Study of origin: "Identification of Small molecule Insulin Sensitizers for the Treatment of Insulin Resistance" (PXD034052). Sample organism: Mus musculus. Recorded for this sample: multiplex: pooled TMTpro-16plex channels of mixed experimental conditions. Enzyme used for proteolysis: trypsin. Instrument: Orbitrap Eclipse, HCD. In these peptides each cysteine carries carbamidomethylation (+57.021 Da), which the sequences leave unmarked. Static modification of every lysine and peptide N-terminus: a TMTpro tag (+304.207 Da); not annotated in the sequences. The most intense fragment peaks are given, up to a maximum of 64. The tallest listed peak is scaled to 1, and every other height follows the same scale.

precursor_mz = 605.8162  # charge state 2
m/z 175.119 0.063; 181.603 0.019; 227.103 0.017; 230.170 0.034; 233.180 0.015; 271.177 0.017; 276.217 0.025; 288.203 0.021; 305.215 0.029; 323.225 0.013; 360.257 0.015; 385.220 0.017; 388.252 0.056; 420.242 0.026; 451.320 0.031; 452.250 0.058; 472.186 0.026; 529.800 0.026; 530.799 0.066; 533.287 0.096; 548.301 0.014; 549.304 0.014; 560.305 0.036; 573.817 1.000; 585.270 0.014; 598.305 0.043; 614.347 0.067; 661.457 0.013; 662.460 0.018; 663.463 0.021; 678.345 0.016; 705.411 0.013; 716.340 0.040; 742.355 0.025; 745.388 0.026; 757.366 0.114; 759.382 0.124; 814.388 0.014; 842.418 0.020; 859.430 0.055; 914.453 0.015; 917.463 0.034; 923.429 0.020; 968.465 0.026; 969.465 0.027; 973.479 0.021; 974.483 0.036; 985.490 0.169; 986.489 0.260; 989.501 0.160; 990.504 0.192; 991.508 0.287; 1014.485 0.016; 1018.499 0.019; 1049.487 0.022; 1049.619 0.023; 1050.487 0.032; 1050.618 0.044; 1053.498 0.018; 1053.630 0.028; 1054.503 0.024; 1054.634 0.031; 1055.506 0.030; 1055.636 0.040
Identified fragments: y1 +R = 175.119, y2 +I = 288.203, y4 +MN = 533.287, y6 +PE = 759.382, b1 +M(ox) = 452.250, b2 +P = 549.304, b3 +E = 678.345, b5 +MN = 923.429, y2-NH3 = 271.177, y3-NH3 = 385.220, y6-NH3 = 742.355, b3-CH4SO = 614.347, b4-CH4SO = 745.388, b5-CH4SO = 859.430, b6-H2O = 1018.499, prec-CH4SO++ = 573.817, intact tag = 305.215
Peptide: M(ox)PEMNIR (90%)
Matched intensity: 42%
From protein: AHNAK nucleoprotein (Ahnak, E9Q616)
Taxon: Mus musculus
Neutral mass: 1209.618 Da
Residues whose order the peaks leave open: M4-N5